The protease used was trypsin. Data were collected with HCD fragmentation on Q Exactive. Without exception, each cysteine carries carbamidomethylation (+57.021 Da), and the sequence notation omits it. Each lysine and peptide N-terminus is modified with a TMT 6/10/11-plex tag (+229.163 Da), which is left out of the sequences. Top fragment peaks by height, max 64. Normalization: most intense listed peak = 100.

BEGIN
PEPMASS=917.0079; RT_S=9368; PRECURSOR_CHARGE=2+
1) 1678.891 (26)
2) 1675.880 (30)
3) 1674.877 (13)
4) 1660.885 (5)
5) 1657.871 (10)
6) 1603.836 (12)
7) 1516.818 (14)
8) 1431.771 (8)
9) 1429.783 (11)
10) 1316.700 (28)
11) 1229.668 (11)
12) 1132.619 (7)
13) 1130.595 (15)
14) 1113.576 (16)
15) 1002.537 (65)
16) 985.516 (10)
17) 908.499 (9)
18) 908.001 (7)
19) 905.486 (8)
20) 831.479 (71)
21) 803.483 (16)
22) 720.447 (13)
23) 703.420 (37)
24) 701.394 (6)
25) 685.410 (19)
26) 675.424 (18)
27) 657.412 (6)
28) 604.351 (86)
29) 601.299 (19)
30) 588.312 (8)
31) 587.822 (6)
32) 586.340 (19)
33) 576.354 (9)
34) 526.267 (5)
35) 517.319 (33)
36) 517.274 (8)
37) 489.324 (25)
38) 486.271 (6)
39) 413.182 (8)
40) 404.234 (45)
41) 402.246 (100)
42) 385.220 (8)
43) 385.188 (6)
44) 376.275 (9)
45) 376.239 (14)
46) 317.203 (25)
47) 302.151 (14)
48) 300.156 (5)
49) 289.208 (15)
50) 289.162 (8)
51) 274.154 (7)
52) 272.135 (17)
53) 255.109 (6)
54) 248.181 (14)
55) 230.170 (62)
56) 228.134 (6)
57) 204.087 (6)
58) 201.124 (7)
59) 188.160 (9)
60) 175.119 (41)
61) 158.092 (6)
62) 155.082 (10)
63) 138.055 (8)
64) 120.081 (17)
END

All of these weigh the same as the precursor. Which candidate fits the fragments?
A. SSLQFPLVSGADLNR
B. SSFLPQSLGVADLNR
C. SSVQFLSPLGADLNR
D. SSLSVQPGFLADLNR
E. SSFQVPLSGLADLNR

SSLSVQPGFLADLNR, listed as D. Match counts for b and y ions: 12 for A, 10 for B, 10 for C, 21 for D and 12 for E.

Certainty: 99%
What each peak is: 120.081 is imm F, 155.082 is internal PG, 158.092 is y1-NH3, 175.119 is y1, 201.124 is internal SL, 228.134 is internal VQ, 230.170 is intact tag, 272.135 is y2-NH3, 289.162 is y2, 289.208 is a1, 300.156 is internal LAD, 302.151 is internal PGF, 317.203 is b1, 376.239 is a2, 385.220 is y3-NH3, 402.246 is y3, 404.234 is b2, 486.271 is internal PGFLA, 489.324 is a3, 517.274 is y4, 517.319 is b3, 576.354 is a4, 586.340 is b4-H2O, 588.312 is y5, 601.299 is internal PGFLAD, 604.351 is b4, 675.424 is a5, 685.410 is b5-H2O, 701.394 is y6, 703.420 is b5, 803.483 is a6, 831.479 is b6, 905.486 is y8, 908.001 is prec-H2O 2+, 908.499 is prec-NH3 2+, 985.516 is y9-NH3, 1002.537 is y9, 1113.576 is y10-NH3, 1130.595 is y10, 1132.619 is b9, 1229.668 is y11, 1316.700 is y12, 1429.783 is y13, 1431.771 is b12, 1516.818 is y14